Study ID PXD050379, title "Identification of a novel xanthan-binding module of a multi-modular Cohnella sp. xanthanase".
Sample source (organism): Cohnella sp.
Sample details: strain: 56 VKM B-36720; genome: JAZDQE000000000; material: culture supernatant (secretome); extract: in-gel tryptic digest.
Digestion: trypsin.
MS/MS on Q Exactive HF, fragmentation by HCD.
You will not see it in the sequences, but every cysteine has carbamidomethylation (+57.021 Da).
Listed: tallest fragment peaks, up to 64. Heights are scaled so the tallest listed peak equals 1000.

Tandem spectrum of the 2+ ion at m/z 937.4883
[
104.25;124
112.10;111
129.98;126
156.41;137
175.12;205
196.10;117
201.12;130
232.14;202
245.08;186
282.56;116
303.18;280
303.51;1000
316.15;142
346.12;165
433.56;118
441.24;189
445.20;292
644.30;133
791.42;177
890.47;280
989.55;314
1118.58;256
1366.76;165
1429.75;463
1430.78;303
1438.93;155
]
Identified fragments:
- 175.12: y1
- 201.12: b2
- 232.14: y2
- 245.08: int(DE)
- 303.18: y3
- 316.15: b3
- 346.12: int(TDE)
- 445.20: b4
- 791.42: y7
- 890.47: y8
- 989.55: y9
- 1118.58: y10
- 1429.75: y13
Best candidate: VTDEPTLEVVEM[Oxidation]VLAGR (99%)
Chemical formula: C80H136N20O29S | Precursor mass error: +6.3 ppm | Cleavages seen: 10 of 16 | Source protein: Acetylglutamate kinase (argB, A0ABT6TWP3) | Observed mass: 1872.962 Da | Residues the ladder does not order: V1-T2, P5-L7, E11-L14